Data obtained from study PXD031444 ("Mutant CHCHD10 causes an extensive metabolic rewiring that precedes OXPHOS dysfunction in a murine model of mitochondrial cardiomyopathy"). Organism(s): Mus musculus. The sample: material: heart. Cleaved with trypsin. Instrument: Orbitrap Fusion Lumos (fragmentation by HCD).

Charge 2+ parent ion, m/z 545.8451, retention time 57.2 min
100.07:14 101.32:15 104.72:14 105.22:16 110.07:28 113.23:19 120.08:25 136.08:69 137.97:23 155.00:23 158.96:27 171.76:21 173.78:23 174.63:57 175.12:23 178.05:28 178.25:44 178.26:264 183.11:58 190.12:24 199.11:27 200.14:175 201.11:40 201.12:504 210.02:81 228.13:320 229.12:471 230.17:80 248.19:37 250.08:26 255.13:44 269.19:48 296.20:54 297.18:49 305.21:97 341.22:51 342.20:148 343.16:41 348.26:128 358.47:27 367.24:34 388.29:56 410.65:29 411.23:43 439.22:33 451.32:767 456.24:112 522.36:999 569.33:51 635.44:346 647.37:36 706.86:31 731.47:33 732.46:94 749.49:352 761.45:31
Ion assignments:
y_1+: 451.32
y_2+: 522.36
y_3+: 635.44
y_4+: 749.49
b_2+: 229.12
b_3+: 342.20
b_4+: 456.24
b_5+: 569.33
y_4-H2O+: 731.47
y_4-NH3+: 732.46
b_4-NH3+: 439.22
a_2+: 201.12
int. IN-CO: 200.14
int. IN: 228.13
int. LIN: 341.22
tag ion: 305.21
Best hit: DLINLAK(+304.21)
Confidence: very likely
Modifications: a TMTpro tag on K7; Elemental formula: C43[13C]7H88N10[15N]2O14; Mass error: +3.5 ppm; Cleavages seen: 5 of 6; Taxon: Mus musculus; Stretches of unproven order: D1-L2